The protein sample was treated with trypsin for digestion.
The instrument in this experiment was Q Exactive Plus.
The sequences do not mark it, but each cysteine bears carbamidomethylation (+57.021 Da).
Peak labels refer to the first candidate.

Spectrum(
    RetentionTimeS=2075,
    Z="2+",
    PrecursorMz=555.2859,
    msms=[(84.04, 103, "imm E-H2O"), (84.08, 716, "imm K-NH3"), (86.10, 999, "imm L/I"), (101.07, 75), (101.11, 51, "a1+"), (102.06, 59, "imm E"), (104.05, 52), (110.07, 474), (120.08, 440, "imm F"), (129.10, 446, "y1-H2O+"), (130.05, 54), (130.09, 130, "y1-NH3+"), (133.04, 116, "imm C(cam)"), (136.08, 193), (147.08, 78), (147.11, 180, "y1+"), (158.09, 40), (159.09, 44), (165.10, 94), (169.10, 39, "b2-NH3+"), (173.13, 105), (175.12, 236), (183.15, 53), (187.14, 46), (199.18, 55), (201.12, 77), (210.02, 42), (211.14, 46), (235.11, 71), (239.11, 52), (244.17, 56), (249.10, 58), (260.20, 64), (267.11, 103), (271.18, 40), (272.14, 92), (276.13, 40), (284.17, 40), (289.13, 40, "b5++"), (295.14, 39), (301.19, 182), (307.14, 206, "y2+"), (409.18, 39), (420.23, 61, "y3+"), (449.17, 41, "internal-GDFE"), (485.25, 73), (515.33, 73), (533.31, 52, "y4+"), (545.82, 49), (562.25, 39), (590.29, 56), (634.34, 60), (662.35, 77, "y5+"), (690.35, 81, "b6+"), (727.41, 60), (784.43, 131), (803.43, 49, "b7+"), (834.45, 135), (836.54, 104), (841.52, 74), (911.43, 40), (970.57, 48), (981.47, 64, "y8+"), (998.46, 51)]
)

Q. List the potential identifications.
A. KGDFELLCK
Chance of being right: 99%